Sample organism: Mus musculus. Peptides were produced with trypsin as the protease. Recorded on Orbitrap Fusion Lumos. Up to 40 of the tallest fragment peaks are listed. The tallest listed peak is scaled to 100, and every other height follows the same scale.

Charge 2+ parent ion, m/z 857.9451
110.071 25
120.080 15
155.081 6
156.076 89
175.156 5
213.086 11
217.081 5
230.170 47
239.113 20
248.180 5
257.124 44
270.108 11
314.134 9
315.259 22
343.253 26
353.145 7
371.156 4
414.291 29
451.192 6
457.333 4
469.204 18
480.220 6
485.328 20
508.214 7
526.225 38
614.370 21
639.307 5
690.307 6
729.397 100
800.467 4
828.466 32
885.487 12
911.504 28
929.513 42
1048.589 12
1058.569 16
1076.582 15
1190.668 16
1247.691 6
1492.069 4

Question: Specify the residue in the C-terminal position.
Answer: H, that is, histidine.

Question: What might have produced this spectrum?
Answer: {"[TMT6plex]-LAAEDVTFIGPDTH": "99%"}

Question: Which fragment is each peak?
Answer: 729.40 is b5 | 156.08 is y1 | 230.17 is cleaved tag | 257.12 is y2 | 929.51 is b7 | 526.23 is y5 | 828.47 is b6 | 414.29 is b2 | 911.50 is b7-H2O | 343.25 is b1 | 110.07 is imm H | 315.26 is a1 | 614.37 is b4 | 485.33 is b3 | 239.11 is y2-H2O | 469.20 is y4 | 1058.57 is b8-H2O | 120.08 is imm F | 1076.58 is b8 | 1048.59 is a8 | 270.11 is internal-GPD | 213.09 is internal-PD | 314.13 is internal-PDT | 508.21 is y5-H2O | 155.08 is internal-GP | 451.19 is y4-H2O | 217.08 is internal-DT | 639.31 is y6 | 800.47 is a6 | 457.33 is a3 | 371.16 is internal-GPDT

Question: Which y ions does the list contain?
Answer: y1, y2, y4, y5 and y6.

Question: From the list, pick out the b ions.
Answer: b1, b2, b3, b4, b5, b6, b7 and b8.